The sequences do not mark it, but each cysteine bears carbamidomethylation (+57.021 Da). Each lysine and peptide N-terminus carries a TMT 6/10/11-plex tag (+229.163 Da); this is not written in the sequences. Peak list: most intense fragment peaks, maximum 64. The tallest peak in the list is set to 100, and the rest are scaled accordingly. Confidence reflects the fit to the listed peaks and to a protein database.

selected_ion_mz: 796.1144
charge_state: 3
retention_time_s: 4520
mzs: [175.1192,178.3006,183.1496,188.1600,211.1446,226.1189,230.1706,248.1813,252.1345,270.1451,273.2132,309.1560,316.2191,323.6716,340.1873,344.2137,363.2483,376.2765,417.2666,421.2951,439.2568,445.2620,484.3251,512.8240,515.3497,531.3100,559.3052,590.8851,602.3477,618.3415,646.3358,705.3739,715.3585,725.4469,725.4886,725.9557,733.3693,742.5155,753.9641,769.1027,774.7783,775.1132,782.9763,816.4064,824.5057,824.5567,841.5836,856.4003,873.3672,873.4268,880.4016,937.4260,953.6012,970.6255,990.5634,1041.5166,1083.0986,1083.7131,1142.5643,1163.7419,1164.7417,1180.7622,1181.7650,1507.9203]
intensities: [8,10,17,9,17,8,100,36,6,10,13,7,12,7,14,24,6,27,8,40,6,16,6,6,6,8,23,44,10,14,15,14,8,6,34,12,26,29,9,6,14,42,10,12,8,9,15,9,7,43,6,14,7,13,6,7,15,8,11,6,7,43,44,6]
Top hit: NTNSSM(ox)GPATPLEVPLRK (almost certain, 99%)
Modifications: oxidation on M6 | Calculated mass: 2385.3092 Da | Precursor error: +5.1 ppm | Backbone bonds with an ion: 13 of 17 | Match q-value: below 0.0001 | Source protein: Tudor and KH domain-containing protein (Tdrkh, Q80VL1) | Residues: 239-256 | Precursor neutral mass: 2385.321 Da
Labelled peaks:
183.15  internal PL-CO
211.14  internal PL
226.12  internal GPA
230.17  intact tag
252.13  internal PAT-H2O
270.15  internal PAT
316.22  a1+
340.19  internal PLE
344.21  b1+
363.25  y4-NH3++
376.28  y1+
417.27  a2+
421.30  y5++
439.26  internal PLEV
445.26  b2+
515.35  y2-NH3+
531.31  a3+
559.31  b3+
590.89  y8++
618.34  a4+
646.34  b4+
705.37  a5+
715.36  b5-H2O+
725.49  y4-NH3+
733.37  b5+
742.52  y4+
753.96  y12++
774.78  precursor-CH4SO+++
816.41  b6-CH4SO+
824.56  y5-NH3+
841.58  y5+
873.43  b7-CH4SO+
880.40  b6+
937.43  b7+
953.60  y6-NH3+
970.63  y6+
1041.52  b9-CH4SO+
1083.71  y7+
1142.56  b10-CH4SO+
1163.74  y8-NH3+
1164.74  y8-NH3+ 13C
1180.76  y8+
1181.77  y8+ 13C

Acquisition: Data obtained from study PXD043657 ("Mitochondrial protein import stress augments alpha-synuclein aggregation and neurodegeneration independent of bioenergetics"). The sample derives from Mus musculus. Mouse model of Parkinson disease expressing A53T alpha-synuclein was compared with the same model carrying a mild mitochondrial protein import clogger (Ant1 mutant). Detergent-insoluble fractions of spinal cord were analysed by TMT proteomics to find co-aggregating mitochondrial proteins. Sample conditions: material: spinal cord, Triton X-100 insoluble fraction; extract: 0.5% Triton X-100 insoluble fraction. Proteins were digested with trypsin. Mass spectrometer: Orbitrap Fusion Lumos.